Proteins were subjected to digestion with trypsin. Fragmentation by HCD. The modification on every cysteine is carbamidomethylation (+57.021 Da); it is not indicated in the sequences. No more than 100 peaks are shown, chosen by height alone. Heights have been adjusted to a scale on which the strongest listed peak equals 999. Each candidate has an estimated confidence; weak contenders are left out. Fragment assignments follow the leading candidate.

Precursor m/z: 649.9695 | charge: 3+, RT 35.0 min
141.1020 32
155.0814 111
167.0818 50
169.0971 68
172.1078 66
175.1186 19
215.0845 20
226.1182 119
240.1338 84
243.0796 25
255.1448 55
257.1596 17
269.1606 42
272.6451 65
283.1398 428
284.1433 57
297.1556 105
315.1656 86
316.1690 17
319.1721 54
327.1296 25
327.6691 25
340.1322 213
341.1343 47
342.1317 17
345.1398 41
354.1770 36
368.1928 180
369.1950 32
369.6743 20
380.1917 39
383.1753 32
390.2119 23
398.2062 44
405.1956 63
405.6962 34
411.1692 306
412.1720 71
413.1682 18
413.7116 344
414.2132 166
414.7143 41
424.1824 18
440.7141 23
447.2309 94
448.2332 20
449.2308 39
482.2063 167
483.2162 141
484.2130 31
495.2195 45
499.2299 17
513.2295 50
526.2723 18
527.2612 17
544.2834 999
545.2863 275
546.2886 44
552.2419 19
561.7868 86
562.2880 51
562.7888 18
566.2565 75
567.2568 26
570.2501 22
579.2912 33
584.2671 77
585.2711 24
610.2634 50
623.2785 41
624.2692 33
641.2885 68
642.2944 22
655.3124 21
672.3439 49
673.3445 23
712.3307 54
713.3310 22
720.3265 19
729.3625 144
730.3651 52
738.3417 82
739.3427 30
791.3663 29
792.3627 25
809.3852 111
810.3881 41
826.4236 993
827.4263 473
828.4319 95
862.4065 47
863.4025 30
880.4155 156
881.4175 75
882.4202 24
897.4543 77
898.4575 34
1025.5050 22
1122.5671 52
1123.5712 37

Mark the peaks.
y1 = 175.1186 | y3 = 319.1721 | y4 = 390.2119 | y5 = 447.2309 | y6 = 544.2834 | y6²⁺ = 272.6451 | y7 = 672.3439 | y8 = 729.3625 | y9 = 826.4236 | y9²⁺ = 413.7116 | y10 = 897.4543 | y10²⁺ = 449.2308 | y12 = 1025.5050 | y13 = 1122.5671 | y13²⁺ = 561.7868 | b2 = 243.0796 | b3 = 340.1322 | b4 = 411.1692 | b5 = 482.2063 | b6 = 610.2634 | y6-H2O = 526.2723 | y6-NH3 = 527.2612 | y7-NH3 = 655.3124 | y7-H2O²⁺ = 327.6691 | y8-NH3 = 712.3307 | y9-NH3 = 809.3852 | y9-NH3²⁺ = 405.1956 | y10-NH3²⁺ = 440.7141 | a2 = 215.0845 | a4 = 383.1753 | internal-PA-CO = 141.1020 | internal-PG = 155.0814 | internal-PA = 169.0971 | internal-QP = 226.1182 | internal-PAA = 240.1338 | internal-PGQ = 283.1398 | internal-PGAA = 297.1556 | internal-QDT-H2O = 327.1296 | internal-QDT = 345.1398 | internal-APGQ = 354.1770 | internal-PAAQ = 368.1928 | internal-PGQP = 380.1917 | internal-PAAQD = 483.2162 | internal-PAAQDT = 584.2671 | internal-PGQ isotope = 284.1433 | b3 isotope = 341.1343 | internal-PAAQ isotope = 369.1950 | y9-NH3²⁺ isotope = 405.6962 | b4 isotope = 412.1720 | y9²⁺ isotope = 414.2132 | y9²⁺ 2nd isotope = 414.7143 | y5 isotope = 448.2332 | y6 isotope = 545.2863 | y6 2nd isotope = 546.2886 | y13²⁺ isotope = 562.2880 | y13²⁺ 2nd isotope = 562.7888 | internal-PAAQDT isotope = 585.2711 | y7 isotope = 673.3445 | y8-NH3 isotope = 713.3310 | y8 isotope = 730.3651 | y9-NH3 isotope = 810.3881 | y9 isotope = 827.4263 | y9 2nd isotope = 828.4319 | y10 isotope = 898.4575 | y13 isotope = 1123.5712

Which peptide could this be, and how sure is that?
- [Gln->pyro-Glu]-QMPAAQDTPGAAPGQPGAGSR | 99%

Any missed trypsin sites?
No missed sites.

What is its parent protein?
Regulator of G-protein signaling 20 (RGS20, O76081), residues 183 to 203.

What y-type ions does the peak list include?
y1, y3, y4, y5, y6, y7, y8, y9, y10, y12 and y13.

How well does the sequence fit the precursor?
Error -2.0 ppm vs. calculated m/z 649.9708.